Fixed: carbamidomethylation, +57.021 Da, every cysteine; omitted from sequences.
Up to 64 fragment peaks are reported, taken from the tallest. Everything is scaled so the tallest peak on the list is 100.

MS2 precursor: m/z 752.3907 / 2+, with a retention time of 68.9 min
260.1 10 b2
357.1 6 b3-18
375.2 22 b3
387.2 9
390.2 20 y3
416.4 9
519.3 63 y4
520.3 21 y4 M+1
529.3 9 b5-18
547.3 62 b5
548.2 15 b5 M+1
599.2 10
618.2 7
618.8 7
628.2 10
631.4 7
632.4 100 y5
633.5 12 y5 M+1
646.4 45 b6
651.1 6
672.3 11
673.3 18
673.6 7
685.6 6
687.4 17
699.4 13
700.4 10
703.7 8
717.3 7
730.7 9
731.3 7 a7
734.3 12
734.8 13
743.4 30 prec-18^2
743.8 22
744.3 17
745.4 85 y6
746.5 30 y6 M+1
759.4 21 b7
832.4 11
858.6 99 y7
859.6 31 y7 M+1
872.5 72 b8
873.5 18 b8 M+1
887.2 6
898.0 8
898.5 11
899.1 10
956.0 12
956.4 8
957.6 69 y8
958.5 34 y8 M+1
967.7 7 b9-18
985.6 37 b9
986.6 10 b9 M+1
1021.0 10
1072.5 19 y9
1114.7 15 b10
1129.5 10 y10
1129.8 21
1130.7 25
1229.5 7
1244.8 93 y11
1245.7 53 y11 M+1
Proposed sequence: MKDGDVLLLENTR - 99%
Mass error: -6.3 ppm | Backbone bonds with an ion: 9 of 12 | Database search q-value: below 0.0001 | Source protein: Phosphoglycerate kinase (AB1Y20_022475, A0AB34JJ34) | Location: 193-205 | Precursor neutral mass: 1502.767 Da | Order taken from the database: M1-K2, N11-R13

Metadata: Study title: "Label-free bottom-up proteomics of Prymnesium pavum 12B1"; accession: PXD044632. Taxon: Prymnesium parvum. The sample: strain: 12B1; material: lyophilized cell pellet; extract: tryptic peptides (urea/SDS lysate). Proteolysis: trypsin. The instrument in this experiment was Orbitrap Fusion; ions were fragmented by CID. Fragment m/z values are accurate only to about 0.5.